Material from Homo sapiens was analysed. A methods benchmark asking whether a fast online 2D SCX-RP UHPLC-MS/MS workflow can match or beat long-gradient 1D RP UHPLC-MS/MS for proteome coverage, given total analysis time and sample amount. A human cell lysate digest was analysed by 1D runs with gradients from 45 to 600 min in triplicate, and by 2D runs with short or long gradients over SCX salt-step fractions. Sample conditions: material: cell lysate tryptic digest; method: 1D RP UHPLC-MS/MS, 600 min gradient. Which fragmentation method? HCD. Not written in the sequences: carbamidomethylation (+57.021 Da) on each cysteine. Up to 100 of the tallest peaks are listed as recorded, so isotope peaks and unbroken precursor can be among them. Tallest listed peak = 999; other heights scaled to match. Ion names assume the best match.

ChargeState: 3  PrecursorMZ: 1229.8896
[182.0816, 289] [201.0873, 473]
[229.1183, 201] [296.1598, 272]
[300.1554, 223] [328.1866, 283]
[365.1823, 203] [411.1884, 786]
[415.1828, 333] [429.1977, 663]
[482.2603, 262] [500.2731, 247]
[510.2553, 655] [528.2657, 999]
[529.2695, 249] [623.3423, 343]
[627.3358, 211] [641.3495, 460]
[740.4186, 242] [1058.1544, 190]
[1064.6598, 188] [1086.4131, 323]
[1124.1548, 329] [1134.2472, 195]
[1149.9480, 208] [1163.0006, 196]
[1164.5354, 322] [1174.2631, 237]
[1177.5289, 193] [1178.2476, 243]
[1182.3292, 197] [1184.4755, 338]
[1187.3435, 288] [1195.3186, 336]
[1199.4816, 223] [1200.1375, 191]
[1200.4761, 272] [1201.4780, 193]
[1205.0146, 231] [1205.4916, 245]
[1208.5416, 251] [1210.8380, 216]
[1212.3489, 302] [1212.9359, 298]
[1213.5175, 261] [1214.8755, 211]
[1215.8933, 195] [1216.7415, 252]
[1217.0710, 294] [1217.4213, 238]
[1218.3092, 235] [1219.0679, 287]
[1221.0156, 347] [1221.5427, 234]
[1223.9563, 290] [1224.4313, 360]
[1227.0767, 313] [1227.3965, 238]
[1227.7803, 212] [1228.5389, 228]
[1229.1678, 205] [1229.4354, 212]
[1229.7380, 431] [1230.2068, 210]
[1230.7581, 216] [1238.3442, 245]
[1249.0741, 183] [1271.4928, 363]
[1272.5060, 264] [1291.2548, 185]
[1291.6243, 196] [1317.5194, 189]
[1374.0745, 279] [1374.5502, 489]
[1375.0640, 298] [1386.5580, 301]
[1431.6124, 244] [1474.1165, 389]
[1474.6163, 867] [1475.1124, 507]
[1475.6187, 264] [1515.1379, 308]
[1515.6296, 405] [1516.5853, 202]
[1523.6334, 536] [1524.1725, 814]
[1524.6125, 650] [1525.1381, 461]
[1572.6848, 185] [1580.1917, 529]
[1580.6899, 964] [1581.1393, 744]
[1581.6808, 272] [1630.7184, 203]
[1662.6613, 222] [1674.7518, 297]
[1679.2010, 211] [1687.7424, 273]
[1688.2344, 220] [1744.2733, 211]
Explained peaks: 182.0816: y(1) | 1662.6613: y(14) | 1317.5194: y(23)++ | 1374.0745: y(24)++ | 1474.1165: y(26)++ | 1523.6334: y(27)++ | 1580.1917: y(28)++ | 201.0873: b(2) | 429.1977: b(4) | 528.2657: b(5) | 641.3495: b(6) | 740.4186: b(7) | 1515.1379: y(27)-NH3++ | 296.1598: b(3)-H2O | 411.1884: b(4)-H2O | 510.2553: b(5)-H2O | 623.3423: b(6)-H2O | 1744.2733: b(32)-H2O++ | 500.2731: a(5) | 300.1554: int(ALD) | 328.1866: int(LDV) | 529.2695: b(5) isotope | 1474.6163: y(26)++ isotope | 1475.1124: y(26)++ 2nd isotope | 1475.6187: y(26)++ 3rd isotope | 1515.6296: y(27)-NH3++ isotope | 1580.6899: y(28)++ isotope
Peptide call: EALDVIVSLLEEHGQGGNYFEDANSCHSFQSAY selected as M+1 [0.85]
Modified residues: only the fixed ones; Elemental formula: C160H232N42O57S; Matched intensity: 37%; Precursor neutral mass: 3686.647 Da (M+1 peak)